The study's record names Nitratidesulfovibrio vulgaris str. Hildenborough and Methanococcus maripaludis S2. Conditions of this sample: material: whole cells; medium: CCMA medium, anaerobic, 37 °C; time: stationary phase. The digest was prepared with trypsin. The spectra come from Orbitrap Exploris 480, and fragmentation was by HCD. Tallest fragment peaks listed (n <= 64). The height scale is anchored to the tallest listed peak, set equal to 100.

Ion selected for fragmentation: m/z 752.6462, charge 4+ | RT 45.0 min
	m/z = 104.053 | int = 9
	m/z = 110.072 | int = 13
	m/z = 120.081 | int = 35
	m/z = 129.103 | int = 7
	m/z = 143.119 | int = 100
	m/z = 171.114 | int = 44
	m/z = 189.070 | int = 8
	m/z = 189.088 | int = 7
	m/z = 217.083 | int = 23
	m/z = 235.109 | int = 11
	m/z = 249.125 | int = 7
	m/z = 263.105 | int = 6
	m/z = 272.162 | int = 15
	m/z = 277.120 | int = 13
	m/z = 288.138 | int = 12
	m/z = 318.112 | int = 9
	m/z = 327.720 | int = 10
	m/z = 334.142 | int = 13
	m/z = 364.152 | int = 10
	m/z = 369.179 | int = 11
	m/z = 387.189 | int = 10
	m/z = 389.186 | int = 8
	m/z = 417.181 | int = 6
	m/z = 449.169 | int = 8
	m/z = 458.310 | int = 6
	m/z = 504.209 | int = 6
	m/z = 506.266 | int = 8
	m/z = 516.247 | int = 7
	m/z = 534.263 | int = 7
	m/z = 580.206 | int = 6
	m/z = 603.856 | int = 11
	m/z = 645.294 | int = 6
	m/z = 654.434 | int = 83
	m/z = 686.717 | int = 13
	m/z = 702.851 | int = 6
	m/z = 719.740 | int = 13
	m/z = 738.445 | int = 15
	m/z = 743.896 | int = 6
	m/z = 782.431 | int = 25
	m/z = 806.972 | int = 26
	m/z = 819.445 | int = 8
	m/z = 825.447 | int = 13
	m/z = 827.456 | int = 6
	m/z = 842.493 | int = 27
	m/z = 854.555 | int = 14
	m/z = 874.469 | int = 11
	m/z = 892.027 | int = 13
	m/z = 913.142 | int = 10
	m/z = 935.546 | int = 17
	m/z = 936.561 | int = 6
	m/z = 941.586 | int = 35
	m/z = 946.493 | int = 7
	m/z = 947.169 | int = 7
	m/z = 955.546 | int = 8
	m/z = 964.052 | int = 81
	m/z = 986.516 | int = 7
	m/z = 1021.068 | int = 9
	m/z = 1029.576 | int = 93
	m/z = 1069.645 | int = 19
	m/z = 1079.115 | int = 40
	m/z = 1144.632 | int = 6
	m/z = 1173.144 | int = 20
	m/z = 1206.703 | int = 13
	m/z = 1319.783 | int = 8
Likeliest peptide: GLTDFEGMVMGSVAHGVLHQSTVPVLVAR
Probability correct: 99%
Modifications: none
Molecular formula: C132H215N37O39S2
Backbone bonds with an ion: 21 of 28
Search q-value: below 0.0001
Marked peaks:
imm. M: 104.053
imm. H: 110.072
imm. F: 120.081
a2: 143.119
b2: 171.114
int(GM): 189.070
int(ST): 189.088
int(TD): 217.083
int(DF-28): 235.109
int(FE-28): 249.125
int(DF): 263.105
b3: 272.162
int(FE): 277.120
int(GMV): 288.138
int(EGM): 318.112
y6(2+): 327.720
int(FEG): 334.142
int(TDF): 364.152
b4-18: 369.179
b4: 387.189
int(EGMV): 417.181
int(DFEG): 449.169
y4: 458.310
a5: 506.266
b5-18: 516.247
b5: 534.263
y11(2+): 603.856
b6-18: 645.294
y6: 654.434
y20(3+): 686.717
y21(3+): 719.740
y14(2+): 738.445
y23(3+): 782.431
y15(2+): 806.972
y24(3+): 825.447
y16(2+): 842.493
y8: 854.555
y25(3+): 874.469
y17(2+): 892.027
y18(2+): 935.546
y9: 941.586
y27(3+): 946.493
y19-17(2+): 955.546
y19(2+): 964.052
y20-17(2+): 1021.068
y20(2+): 1029.576
y10: 1069.645
y21(2+): 1079.115
y22(2+): 1144.632
y23(2+): 1173.144
y11: 1206.703
y12: 1319.783